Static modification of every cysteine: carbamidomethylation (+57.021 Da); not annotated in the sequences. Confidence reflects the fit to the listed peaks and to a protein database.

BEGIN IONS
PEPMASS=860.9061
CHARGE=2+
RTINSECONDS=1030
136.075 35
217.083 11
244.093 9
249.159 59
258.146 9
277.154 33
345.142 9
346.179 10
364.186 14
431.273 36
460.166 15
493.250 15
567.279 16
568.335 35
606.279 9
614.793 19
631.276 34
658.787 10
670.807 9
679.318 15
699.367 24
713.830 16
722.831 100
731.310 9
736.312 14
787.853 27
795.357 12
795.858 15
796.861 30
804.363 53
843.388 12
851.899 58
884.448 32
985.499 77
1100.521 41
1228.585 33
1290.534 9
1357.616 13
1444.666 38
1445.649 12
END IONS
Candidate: IYSEQDTGQMHRQK
Confidence: secure, 99%
Calculated mass: 1719.7999 Da; Cleavages seen: 11 of 13; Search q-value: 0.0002; Protein's organism: Homo sapiens; Precursor neutral mass: 1719.798 Da; Peptide ends: one end was not made by the enzyme
Interpreted peaks:
| m/z | ion |
|---|---|
| 722.831 | y12++ |
| 985.499 | y8 |
| 249.159 | a2 |
| 851.899 | prec-H2O++ |
| 804.363 | y13++ |
| 1100.521 | y9 |
| 1444.666 | y12 |
| 431.273 | y3 |
| 568.335 | y4 |
| 136.075 | imm(Y) |
| 1228.585 | y10 |
| 277.154 | b2 |
| 884.448 | y7 |
| 787.853 | b13++ |
| 699.367 | y5 |
| 614.793 | y10++ |
| 713.830 | y12-H2O++ |
| 493.250 | y8++ |
| 795.858 | y13-NH3++ |
| 460.166 | int. SEQD |
| 679.318 | y11++ |
| 364.186 | b3 |
| 736.312 | b6 |
| 1357.616 | y11 |
| 795.357 | y13-H2O++ |
| 217.083 | int. SE |
| 346.179 | b3-H2O |
| 1290.534 | b11 |
| 244.093 | int. QD |
| 345.142 | int. SEQ |
| 606.279 | y10-NH3++ |
| 258.146 | y2-NH3 |
| 670.807 | y11-NH3++ |

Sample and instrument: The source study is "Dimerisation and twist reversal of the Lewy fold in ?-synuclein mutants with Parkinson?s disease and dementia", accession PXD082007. Derived from Homo sapiens. Recorded for this sample: material: brain; extract: sarkosyl-insoluble fraction; method: label-free LC-MS/MS, Q Exactive Plus. enzyme=trypsin. The peptide ions were fragmented by HCD.